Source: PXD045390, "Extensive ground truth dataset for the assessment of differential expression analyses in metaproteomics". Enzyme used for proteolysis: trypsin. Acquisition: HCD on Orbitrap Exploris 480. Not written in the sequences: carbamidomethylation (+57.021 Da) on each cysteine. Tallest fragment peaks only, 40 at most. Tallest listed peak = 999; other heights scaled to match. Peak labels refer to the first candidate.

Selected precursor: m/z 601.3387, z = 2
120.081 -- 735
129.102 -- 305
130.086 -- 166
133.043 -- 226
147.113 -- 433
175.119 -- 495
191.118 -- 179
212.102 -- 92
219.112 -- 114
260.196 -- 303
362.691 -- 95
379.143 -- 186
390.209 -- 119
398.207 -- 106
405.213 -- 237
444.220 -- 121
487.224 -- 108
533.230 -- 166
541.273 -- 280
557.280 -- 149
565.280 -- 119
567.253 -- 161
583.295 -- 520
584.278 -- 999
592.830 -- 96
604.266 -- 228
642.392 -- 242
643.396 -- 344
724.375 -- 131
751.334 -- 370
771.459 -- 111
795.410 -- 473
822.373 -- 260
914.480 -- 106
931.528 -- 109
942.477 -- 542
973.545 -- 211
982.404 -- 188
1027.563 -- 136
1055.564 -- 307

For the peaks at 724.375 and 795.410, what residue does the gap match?
The spacing comes out at 71.035. That corresponds to alanine (A), residue mass 71.037.

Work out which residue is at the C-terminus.
Lysine (K)

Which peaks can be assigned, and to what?
* 120.081 = F immonium
* 129.102 = y(1)-H2O
* 130.086 = y(1)-NH3
* 147.113 = y(1)
* 260.196 = y(2)
* 362.691 = b(6)²⁺
* 398.207 = b(7)²⁺
* 592.830 = precursor-NH3²⁺
* 724.375 = b(6)
* 795.410 = b(7)
* 914.480 = a(8)
* 931.528 = y(8)
* 942.477 = b(8)
* 1027.563 = a(9)
* 1055.564 = b(9)

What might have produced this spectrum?
NRPENLAFLK [firm, 99%]
Likely interfering peptide: FACAFAGDGER (2+), giving y(1) 175.119, b(2) 219.112, b(3) 379.143, y(5) 533.230, y(6) 604.266, y(7) 751.334, y(8) 822.373, y(9) 982.404